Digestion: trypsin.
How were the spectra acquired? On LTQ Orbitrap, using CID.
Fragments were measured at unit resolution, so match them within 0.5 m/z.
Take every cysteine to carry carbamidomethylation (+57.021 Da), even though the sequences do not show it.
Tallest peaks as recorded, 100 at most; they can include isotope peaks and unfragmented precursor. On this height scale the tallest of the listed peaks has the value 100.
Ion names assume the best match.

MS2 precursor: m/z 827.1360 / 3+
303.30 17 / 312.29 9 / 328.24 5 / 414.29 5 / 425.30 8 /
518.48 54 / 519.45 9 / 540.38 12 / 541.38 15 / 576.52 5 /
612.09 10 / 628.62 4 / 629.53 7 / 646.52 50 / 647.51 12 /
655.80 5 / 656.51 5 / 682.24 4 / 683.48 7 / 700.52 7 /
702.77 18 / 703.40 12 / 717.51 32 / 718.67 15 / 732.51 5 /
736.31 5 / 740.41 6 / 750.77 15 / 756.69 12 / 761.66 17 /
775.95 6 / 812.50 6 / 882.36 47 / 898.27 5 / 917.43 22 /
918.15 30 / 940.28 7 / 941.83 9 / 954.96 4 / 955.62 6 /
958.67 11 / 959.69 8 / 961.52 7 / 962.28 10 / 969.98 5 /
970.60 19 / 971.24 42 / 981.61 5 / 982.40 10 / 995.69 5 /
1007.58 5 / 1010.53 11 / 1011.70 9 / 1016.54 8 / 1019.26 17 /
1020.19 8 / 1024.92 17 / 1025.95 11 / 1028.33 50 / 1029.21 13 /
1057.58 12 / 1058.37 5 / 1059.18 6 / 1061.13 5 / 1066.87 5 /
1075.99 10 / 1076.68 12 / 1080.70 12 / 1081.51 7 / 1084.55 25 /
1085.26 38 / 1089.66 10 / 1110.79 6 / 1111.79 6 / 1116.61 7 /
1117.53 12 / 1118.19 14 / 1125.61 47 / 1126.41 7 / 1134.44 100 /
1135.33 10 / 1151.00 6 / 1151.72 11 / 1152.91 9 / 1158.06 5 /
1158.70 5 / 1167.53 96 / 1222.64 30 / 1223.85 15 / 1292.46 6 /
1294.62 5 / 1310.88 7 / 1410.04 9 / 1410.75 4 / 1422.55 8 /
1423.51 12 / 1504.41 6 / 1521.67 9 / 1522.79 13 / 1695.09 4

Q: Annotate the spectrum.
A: [(303.30, "y3"), (518.48, "y5"), (646.52, "y6"), (717.51, "y7"), (958.67, "y9"), (1057.58, "y10"), (970.60, "y20 2+"), (1028.33, "y21 2+"), (1084.55, "y22 2+"), (1134.44, "y23 2+"), (312.29, "b3"), (425.30, "b4"), (540.38, "b5"), (1080.70, "b11"), (1151.72, "b12"), (576.52, "b12 2+"), (1222.64, "b13"), (612.09, "b13 2+"), (761.66, "b16 2+"), (882.36, "b18 2+"), (917.43, "b19 2+"), (1117.53, "b23 2+"), (1167.53, "b24 2+"), (414.29, "y4-NH3"), (812.50, "y8-H2O"), (1310.88, "y13-H2O"), (1019.26, "y21-H2O 2+"), (519.45, "y5 isotope"), (647.51, "y6 isotope"), (718.67, "y7 isotope"), (959.69, "y9 isotope"), (1081.51, "b11 isotope"), (1152.91, "b12 isotope")]

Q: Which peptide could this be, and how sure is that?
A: VIVLDPVDSAAAASLVQLAQSQGVK
Match confidence: 0.99